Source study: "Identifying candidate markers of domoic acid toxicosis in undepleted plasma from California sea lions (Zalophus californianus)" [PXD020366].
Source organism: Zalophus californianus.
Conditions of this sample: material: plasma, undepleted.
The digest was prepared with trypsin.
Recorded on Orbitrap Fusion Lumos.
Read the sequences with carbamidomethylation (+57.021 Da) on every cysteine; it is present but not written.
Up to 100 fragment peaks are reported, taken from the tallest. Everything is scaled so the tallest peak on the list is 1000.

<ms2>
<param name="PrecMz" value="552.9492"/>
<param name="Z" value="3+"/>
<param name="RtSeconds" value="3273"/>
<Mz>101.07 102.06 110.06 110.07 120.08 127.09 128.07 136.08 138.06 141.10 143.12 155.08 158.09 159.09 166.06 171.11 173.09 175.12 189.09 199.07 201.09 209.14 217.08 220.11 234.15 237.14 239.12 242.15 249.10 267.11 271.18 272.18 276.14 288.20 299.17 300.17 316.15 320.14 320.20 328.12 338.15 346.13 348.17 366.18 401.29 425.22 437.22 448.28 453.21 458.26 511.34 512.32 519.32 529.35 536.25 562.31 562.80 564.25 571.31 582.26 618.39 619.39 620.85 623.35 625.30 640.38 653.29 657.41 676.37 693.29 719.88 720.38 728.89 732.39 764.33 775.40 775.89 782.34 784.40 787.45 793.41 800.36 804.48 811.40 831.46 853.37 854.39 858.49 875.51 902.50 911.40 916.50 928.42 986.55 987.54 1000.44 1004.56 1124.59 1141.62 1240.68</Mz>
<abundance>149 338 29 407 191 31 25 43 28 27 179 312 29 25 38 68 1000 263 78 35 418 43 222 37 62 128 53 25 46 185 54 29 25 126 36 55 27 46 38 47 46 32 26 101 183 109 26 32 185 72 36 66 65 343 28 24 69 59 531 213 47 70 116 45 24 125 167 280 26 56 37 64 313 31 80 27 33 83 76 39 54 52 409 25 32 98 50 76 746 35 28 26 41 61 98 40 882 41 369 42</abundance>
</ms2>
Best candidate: AESEVHEAFQQLLR - high
Formula: C72H113N21O24
Precursor mass error: -0.6 ppm
Explained intensity: 82%
Backbone bonds with an ion: 12 of 13
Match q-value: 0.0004
Protein match: Alpha-1-antitrypsin (LOC113909083, A0A6P9FKJ0)
Taxon: Zalophus californianus
Precursor neutral mass: 1655.826 Da
Identified fragments: immonium Q = 101.07 | immonium E = 102.06 | immonium H = 110.07 | immonium F = 120.08 | y1-NH3 = 158.09 | a2 = 173.09 | y1 = 175.12 | int. ES-CO = 189.09 | int. ES-H2O = 199.07 | b2 = 201.09 | int. VH-CO = 209.14 | int. ES = 217.08 | int. VH = 237.14 | int. HE-CO = 239.12 | int. QL = 242.15 | int. HE-H2O = 249.10 | int. HE = 267.11 | y2-NH3 = 271.18 | int. FQ = 276.14 | y2 = 288.20 | int. SEV = 316.15 | int. HEA-H2O = 320.14 | int. ESE-H2O = 328.12 | int. HEA = 338.15 | int. ESE = 346.13 | int. EVH-H2O = 348.17 | int. EVH = 366.18 | y3 = 401.29 | int. VHEA = 437.22 | int. SEVH = 453.21 | y4-H2O = 511.34 | y4-NH3 = 512.32 | y4 = 529.35 | y9-H2O^2+ = 562.31 | y9-NH3^2+ = 562.80 | y9^2+ = 571.31 | y10^2+ = 620.85 | a6 = 625.30 | y5-NH3 = 640.38 | b6 = 653.29 | y5 = 657.41 | y11-H2O^2+ = 676.37 | y12-H2O^2+ = 719.88 | y12-NH3^2+ = 720.38 | y12^2+ = 728.89 | b7-H2O = 764.33 | b7 = 782.34 | y13-H2O^2+ = 784.40 | y6-NH3 = 787.45 | y13^2+ = 793.41 | y6 = 804.48 | b8 = 853.37 | y7-NH3 = 858.49 | y7 = 875.51 | y8-H2O = 986.55 | y8-NH3 = 987.54 | b9 = 1000.44 | y8 = 1004.56 | y9-NH3 = 1124.59 | y9 = 1141.62 | y10 = 1240.68